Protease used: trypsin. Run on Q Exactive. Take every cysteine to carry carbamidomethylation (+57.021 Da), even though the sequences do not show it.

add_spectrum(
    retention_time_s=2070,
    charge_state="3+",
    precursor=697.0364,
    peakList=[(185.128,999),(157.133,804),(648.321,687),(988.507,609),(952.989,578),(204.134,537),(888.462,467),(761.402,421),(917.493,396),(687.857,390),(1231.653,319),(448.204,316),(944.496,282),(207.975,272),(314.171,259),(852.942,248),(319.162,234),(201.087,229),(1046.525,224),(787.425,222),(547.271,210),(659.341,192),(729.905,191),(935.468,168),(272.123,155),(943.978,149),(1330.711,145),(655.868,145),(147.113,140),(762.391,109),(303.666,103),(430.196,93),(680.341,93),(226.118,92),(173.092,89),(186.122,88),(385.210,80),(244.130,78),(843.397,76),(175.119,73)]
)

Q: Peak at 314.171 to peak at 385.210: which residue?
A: The spacing comes out at 71.039. That corresponds to alanine (A), residue mass 71.037.

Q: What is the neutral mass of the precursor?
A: The value is 2088.087 Da, the product of (m/z − 1.00728) and 3.

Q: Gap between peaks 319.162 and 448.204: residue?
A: The observed gap, 129.042, agrees with the residue mass of glutamate (E), 129.043.

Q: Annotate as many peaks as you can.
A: 147.113 [y(1) +K]; 204.134 [y(2) +G]; 319.162 [y(3) +D]; 448.204 [y(4) +E]; 547.271 [y(5) +V]; 648.321 [y(6) +T]; 761.402 [y(7) +I]; 917.493 [y(9) +GV]; 1046.525 [y(10) +E]; 1231.653 [y(12) +GK]; 1330.711 [y(13) +V]; 729.905 [y(14)++ +K]; 787.425 [y(15)++ +D]; 852.942 [y(16)++ +M]; 888.462 [y(17)++ +A]; 952.989 [y(18)++ +E]; 988.507 [y(19)++ +A]; 659.341 [y(19)+++]; 185.128 [b(2) +IA]; 314.171 [b(3) +E]; 385.210 [b(4) +A]; 186.122 [y(2)-H2O]; 430.196 [y(4)-H2O]; 943.978 [y(18)-H2O++]; 157.133 [a(2)]; 173.092 [int(AE-CO)]; 201.087 [int(AE)]; 244.130 [int(DK)]; 272.123 [int(AEA)]

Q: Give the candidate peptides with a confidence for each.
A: IAEAMDKVGKEGVITVEDGK, near certain